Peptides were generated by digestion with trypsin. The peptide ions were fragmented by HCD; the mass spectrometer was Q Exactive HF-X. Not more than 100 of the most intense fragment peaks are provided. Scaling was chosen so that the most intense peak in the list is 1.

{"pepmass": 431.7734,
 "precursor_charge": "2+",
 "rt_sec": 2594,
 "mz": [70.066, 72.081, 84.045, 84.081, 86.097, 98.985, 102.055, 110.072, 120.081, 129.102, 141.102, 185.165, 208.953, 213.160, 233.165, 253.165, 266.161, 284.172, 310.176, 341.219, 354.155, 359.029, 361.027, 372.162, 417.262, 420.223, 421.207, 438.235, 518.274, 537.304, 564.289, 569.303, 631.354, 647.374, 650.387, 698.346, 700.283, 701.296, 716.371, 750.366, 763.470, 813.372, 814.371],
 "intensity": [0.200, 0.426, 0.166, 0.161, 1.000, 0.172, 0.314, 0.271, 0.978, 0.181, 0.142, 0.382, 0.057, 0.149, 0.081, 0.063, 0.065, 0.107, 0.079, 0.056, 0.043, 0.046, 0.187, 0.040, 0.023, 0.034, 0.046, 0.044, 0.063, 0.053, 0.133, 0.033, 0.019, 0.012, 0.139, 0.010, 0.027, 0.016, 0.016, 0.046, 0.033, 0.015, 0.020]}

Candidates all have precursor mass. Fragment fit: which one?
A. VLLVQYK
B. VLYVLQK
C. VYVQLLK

Option A.

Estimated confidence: 0.98
Fragment annotation: imm(V) 72.081, imm(Q-NH3) 84.045, imm(K-NH3) 84.081, imm(L/I) 86.097, y1-H2O 129.102, a2 185.165, b2 213.160, y2 310.176, internal-LVQ 341.219, y3-H2O 420.223, y3-NH3 421.207, y3 438.235, y4 537.304, y5 650.387, y6 763.470
Probably mixed in: FLRPSDEDELSFHK (4+), giving y2 284.172, b3 417.262, y4 518.274, y5 631.354, b6 716.371